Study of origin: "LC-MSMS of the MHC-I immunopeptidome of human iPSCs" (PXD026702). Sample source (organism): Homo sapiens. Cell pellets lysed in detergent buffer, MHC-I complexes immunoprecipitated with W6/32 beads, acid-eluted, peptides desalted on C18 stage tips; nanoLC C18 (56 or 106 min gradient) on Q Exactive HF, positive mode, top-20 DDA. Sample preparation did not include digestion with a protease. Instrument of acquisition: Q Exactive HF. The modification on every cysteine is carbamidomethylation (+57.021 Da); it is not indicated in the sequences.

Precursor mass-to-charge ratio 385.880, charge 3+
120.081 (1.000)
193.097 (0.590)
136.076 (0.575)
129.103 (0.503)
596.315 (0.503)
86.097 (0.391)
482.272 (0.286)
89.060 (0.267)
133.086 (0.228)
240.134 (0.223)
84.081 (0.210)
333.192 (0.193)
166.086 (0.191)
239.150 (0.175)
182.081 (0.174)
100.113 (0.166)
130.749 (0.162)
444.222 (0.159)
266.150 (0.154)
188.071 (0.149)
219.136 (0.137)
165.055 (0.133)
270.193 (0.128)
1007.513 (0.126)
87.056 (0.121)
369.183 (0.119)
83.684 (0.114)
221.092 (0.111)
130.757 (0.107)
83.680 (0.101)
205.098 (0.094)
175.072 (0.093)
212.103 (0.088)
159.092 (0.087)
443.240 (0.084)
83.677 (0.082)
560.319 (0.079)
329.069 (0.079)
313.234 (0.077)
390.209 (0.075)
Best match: RLDPNVQKW (98%)
Chemical formula: C52H82N16O14; Theoretical neutral mass: 1154.6196 Da; Intensity explained: 28%; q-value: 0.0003; Organism: Homo sapiens; Measured neutral mass: 1154.618 Da; Order not fixed by the main ion series: R1-L2, D3-P4, V6-Q7
Annotation: 84.08: immonium K-NH3; 86.10: immonium L/I; 87.06: immonium N; 159.09: immonium W; 205.10: y1; 270.19: b2; 333.19: y2; 443.24: y3-H2O; 444.22: y3-NH3; 482.27: b4; 560.32: y4; 596.32: b5